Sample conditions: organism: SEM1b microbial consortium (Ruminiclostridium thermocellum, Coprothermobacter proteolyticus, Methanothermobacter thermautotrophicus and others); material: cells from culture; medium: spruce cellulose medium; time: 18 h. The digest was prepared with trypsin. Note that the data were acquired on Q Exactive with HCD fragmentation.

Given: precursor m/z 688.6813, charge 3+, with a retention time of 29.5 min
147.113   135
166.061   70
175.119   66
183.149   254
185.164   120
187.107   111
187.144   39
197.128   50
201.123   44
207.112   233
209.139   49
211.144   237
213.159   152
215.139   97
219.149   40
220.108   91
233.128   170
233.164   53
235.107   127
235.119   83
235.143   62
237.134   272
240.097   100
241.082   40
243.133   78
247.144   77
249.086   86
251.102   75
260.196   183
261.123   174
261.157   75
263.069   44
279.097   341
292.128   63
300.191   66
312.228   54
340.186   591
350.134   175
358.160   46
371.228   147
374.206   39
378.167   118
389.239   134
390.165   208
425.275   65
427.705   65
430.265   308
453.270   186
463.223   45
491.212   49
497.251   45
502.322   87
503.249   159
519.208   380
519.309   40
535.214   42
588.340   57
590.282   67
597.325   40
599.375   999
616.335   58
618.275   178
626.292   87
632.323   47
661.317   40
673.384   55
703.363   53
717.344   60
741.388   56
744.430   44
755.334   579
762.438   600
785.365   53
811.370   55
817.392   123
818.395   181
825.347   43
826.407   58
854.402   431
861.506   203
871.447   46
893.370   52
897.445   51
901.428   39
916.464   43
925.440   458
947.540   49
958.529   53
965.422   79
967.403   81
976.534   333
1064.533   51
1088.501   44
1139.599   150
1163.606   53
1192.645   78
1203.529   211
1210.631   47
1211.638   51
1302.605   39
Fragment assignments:
- y(1), 147.113
- PL-CO internal, 183.149
- AY-CO internal, 207.112
- a(2), 209.139
- PL internal, 211.144
- LE-CO internal, 215.139
- PY-CO internal, 233.128
- AY internal, 235.107
- HP internal, 235.119
- b(2), 237.134
- LE internal, 243.133
- YD-CO internal, 251.102
- y(2), 260.196
- PY internal, 261.123
- YD internal, 279.097
- y(5)++, 300.191
- PLE internal, 340.186
- AYD internal, 350.134
- EEV internal, 358.160
- y(3)-H2O, 371.228
- YPL internal, 374.206
- b(6)++, 378.167
- y(3), 389.239
- PYE internal, 390.165
- b(7)++, 427.705
- PLEI internal, 453.270
- b(8)++, 463.223
- b(4), 497.251
- y(4), 502.322
- YPLE internal, 503.249
- PYEE internal, 519.208
- y(5), 599.375
- PYEEV internal, 618.275
- b(5), 626.292
- y(6)-H2O, 744.430
- b(6), 755.334
- y(6), 762.438
- a(7), 826.407
- b(7), 854.402
- y(7), 861.506
- a(8), 897.445
- b(8), 925.440
- y(8)-H2O, 958.529
- y(8), 976.534
- b(9), 1088.501
- y(9), 1139.599
- b(10), 1203.529
- y(10), 1210.631
- y(10) M+1, 1211.638
- b(11), 1302.605
Proposed sequence: VHPYEEVAYDVYPLEIK, 99%
Modified residues: none; Matched intensity: 73%; Backbone bonds with an ion: 14 of 16; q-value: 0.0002; Observed mass: 2063.022 Da; Stretches of unproven order: V1-H2, P3-Y4